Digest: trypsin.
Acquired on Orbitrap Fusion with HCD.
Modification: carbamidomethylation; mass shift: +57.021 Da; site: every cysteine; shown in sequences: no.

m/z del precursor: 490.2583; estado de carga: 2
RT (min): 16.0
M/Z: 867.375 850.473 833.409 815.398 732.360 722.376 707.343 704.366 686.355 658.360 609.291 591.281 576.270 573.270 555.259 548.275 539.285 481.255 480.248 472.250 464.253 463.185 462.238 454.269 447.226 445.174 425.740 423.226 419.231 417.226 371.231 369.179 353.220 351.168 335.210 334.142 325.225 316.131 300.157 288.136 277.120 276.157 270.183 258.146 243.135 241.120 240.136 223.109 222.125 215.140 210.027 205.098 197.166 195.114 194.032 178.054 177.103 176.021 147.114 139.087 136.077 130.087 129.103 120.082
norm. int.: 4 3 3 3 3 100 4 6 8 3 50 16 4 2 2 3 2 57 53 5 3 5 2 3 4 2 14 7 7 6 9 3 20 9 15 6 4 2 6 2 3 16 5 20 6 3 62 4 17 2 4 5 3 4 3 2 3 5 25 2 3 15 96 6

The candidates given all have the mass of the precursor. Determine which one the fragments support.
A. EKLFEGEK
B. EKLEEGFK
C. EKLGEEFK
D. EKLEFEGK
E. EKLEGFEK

It is E, EKLEGFEK. Matching the b and y ions to the spectrum gives 10 for A, 9 for B, 9 for C, 9 for D and 12 for E.

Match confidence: very high
Fragment ions:
| m/z | ion |
|---|---|
| 120.082 | imm(F) |
| 129.103 | y1-H2O |
| 130.087 | y1-NH3 |
| 147.114 | y1 |
| 177.103 | int GF-CO |
| 205.098 | int GF |
| 215.140 | int LE-CO |
| 240.136 | b2-H2O |
| 241.120 | b2-NH3 |
| 243.135 | int LE |
| 258.146 | b2 |
| 276.157 | y2 |
| 277.120 | int FE |
| 300.157 | int LEG |
| 316.131 | int EGF-H2O |
| 334.142 | int EGF |
| 353.220 | b3-H2O |
| 371.231 | b3 |
| 417.226 | y7-NH3++ |
| 423.226 | y3 |
| 425.740 | y7++ |
| 447.226 | int LEGF |
| 462.238 | y4-H2O |
| 463.185 | int EGFE |
| 480.248 | y4 |
| 481.255 | parent-H2O++ |
| 539.285 | b5-H2O |
| 591.281 | y5-H2O |
| 609.291 | y5 |
| 686.355 | b6-H2O |
| 704.366 | b6 |
| 722.376 | y6 |
| 815.398 | b7-H2O |
| 833.409 | b7 |
| 850.473 | y7 |